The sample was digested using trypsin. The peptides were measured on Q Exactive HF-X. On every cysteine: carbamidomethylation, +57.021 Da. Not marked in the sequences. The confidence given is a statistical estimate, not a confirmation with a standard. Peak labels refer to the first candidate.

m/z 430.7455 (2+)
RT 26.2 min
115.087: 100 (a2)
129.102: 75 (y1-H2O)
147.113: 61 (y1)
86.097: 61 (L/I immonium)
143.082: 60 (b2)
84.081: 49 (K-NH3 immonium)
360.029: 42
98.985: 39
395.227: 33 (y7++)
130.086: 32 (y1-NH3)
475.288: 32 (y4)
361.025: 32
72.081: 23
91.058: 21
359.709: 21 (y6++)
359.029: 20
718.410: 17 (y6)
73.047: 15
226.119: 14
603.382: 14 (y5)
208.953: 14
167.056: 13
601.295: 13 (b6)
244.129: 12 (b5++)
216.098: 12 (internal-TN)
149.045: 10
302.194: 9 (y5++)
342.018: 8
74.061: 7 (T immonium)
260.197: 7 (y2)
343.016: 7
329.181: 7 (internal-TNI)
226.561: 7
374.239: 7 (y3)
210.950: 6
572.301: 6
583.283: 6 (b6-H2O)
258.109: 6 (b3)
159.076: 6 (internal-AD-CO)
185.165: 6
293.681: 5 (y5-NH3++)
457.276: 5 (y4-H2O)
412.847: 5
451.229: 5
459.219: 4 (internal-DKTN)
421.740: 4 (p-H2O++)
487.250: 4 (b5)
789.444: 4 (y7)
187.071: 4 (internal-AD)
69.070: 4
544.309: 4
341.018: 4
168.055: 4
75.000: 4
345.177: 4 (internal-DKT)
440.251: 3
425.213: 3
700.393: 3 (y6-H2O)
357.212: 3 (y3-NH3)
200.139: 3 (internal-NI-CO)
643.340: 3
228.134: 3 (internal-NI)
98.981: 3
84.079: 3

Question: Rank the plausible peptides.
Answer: AADKTNIK - very strong, 99%

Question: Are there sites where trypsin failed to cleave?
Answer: 1 (after K4).

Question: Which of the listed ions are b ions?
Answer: b2, b3, b5 and b6.

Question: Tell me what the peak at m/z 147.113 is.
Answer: m/z 147.113 corresponds to y1, i.e. the last residue (K), charge 1+.

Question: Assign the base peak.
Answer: Identity of m/z 115.087: a2 - the first 2 residues (AA), charge 1+, minus CO.